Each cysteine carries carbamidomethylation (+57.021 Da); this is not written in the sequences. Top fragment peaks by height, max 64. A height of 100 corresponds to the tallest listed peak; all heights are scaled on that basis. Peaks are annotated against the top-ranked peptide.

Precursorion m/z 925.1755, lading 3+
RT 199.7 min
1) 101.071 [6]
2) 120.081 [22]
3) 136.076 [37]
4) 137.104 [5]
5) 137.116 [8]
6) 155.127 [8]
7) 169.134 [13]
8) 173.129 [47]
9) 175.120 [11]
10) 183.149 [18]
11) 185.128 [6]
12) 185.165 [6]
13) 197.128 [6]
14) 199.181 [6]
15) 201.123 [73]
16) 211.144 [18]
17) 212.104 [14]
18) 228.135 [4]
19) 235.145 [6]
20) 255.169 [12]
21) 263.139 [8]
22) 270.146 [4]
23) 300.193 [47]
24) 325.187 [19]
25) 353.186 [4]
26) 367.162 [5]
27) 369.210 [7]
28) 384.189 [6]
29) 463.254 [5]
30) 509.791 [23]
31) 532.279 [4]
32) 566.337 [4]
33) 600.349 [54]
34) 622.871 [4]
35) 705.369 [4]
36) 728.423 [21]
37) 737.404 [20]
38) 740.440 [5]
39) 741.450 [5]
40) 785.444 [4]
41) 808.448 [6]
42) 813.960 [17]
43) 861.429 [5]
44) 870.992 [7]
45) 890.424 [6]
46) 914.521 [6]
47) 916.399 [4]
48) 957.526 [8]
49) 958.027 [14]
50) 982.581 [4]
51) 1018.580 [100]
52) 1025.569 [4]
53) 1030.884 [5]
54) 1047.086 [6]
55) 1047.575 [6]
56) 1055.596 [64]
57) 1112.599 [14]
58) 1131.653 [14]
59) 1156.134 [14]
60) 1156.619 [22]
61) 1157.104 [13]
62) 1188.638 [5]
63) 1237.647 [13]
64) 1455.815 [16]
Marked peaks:
| m/z | ion |
|---|---|
| 175.120 | y1 |
| 600.349 | y5 |
| 737.404 | y6 |
| 369.210 | y6 2+ |
| 808.448 | y7 |
| 1018.580 | y9 |
| 509.791 | y9 2+ |
| 1131.653 | y10 |
| 566.337 | y10 2+ |
| 622.871 | y11 2+ |
| 1455.815 | y13 |
| 728.423 | y13 2+ |
| 785.444 | y14 2+ |
| 813.960 | y15 2+ |
| 957.526 | y18 2+ |
| 1055.596 | y20 2+ |
| 1112.599 | y21 2+ |
| 1156.134 | y22 2+ |
| 1237.647 | y23 2+ |
| 201.123 | b2 |
| 300.193 | b3 |
| 463.254 | b4 |
| 1047.086 | y20-NH3 2+ |
| 532.279 | b5-H2O |
| 173.129 | a2 |
| 169.134 | int(PV-CO) |
| 183.149 | int(LP-CO) |
| 185.128 | int(LA) |
| 197.128 | int(PV) |
| 211.144 | int(LP) |
| 212.104 | int(NP) |
| 228.135 | int(NL) |
| 235.145 | int(VY-CO) |
| 263.139 | int(VY) |
| 325.187 | int(PNL) |
| 101.071 | Q immonium |
| 136.076 | Y immonium |
| 958.027 | y18 2+ isotope |
Sequence: SLVYSNPVSSLGNPNLLPLAHPSLQR
Match confidence: 0.99
Also possible: none
Modifications: none | Formula: C124H201N35O37 | Explained intensity: 81% | Bond coverage: 16 of 25 | Protein: Myocyte-specific enhancer factor 2C (MEF2C, Q06413) | Residues: 154-179 | Precursor neutral mass: 2772.505 Da | Order not shown by the fragments: S1-L2, P7-V8, S9-L11, P14-N15, P18-L19, P22-Q25

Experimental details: Sample source (organism): Homo sapiens. The peptide ions were fragmented by HCD.